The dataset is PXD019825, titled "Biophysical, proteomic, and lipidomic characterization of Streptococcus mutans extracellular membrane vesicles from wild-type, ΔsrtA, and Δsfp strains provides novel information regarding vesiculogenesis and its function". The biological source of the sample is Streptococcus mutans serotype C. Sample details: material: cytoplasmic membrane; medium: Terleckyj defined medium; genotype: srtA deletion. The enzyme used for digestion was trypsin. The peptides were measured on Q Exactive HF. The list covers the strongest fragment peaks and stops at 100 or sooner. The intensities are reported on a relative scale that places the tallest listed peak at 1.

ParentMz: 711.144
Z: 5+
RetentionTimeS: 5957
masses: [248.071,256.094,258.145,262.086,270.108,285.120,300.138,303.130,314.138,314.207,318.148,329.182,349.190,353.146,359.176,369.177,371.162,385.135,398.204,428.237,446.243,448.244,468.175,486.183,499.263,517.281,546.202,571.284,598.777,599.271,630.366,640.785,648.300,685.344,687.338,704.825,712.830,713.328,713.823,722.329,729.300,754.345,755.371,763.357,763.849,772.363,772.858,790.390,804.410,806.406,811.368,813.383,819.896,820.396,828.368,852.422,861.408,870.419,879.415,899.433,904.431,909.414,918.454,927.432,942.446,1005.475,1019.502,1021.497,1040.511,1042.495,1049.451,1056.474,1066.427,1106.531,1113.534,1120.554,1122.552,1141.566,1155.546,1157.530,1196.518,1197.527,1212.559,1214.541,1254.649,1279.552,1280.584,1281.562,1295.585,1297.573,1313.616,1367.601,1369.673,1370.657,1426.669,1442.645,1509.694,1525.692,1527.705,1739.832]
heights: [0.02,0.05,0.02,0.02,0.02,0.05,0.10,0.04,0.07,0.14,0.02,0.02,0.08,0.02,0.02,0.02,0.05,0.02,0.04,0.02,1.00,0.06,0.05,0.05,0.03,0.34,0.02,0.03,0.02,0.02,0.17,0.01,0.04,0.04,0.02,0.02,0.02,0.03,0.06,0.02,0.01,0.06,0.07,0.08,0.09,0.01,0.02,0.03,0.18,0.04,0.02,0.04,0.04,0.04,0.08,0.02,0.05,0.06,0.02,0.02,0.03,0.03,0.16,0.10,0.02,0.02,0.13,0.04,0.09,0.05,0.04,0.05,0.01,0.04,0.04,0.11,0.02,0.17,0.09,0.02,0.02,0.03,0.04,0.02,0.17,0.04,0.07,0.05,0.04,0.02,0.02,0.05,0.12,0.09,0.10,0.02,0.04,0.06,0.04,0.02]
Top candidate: TIVFNTNHDVLDGTETVISGASC[+57.0215]TTNC[+71.0371]LAPMAK (fairly confident, 90%)
PTMs: carbamidomethylation on C23 and propionamide on C27
Theoretical neutral mass: 3550.6742 Da
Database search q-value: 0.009
Taxon: Streptococcus mutans
Precursor neutral mass: 3550.684 Da
Ion assignments: 446.243 [y4], 517.281 [y5], 804.410 [y7], 630.366 [y6], 1141.566 [b10], 1254.649 [b11], 918.454 [y8], 314.207 [b3], 1019.502 [y9], 1369.673 [b12], 1120.554 [y10], 300.138 [internal APM], 349.190 [y3], 1280.584 [y11], 755.371 [b14-H2O++], 870.419 [b16-H2O++], 1042.495 [b9], 1367.601 [y12], 820.396 [b15-H2O++ isotope], 303.130 [internal SGAS], 685.344 [b12++], 819.896 [b15-H2O++], 1509.694 [b28-NH3++], 571.284 [b10++], 248.071 [internal SC[+57.0215]], 262.086 [internal C[+57.0215]T], 258.145 [internal ISG], 879.415 [b16++], 359.176 [internal C[+71.0371]LA], 329.182 [internal ISGA], 1739.832 [b16-H2O], 640.785 [y11++]